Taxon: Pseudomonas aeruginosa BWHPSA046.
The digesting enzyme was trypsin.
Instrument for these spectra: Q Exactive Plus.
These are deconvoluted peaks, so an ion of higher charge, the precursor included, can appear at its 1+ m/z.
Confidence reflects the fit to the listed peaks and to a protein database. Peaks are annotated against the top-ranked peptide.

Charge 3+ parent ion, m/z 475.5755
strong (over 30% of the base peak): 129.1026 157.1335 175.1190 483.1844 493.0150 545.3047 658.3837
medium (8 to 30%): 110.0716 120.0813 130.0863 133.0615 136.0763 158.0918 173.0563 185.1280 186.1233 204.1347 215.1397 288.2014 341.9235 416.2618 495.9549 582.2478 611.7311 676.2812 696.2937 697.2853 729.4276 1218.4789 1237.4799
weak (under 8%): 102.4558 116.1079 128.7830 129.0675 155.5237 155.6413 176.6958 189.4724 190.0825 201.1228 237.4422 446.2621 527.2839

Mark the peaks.
545.3047 → y4
157.1335 → AL-CO internal
175.1190 → y1
483.1844 → b4
658.3837 → y5
416.2618 → y3
582.2478 → b5
729.4276 → y6
696.2937 → b6
288.2014 → y2
185.1280 → AL internal
158.0918 → y1-NH3
110.0716 → imm H

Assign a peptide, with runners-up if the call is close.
{"HTEDVNALEQIR": "near certain, 99%"}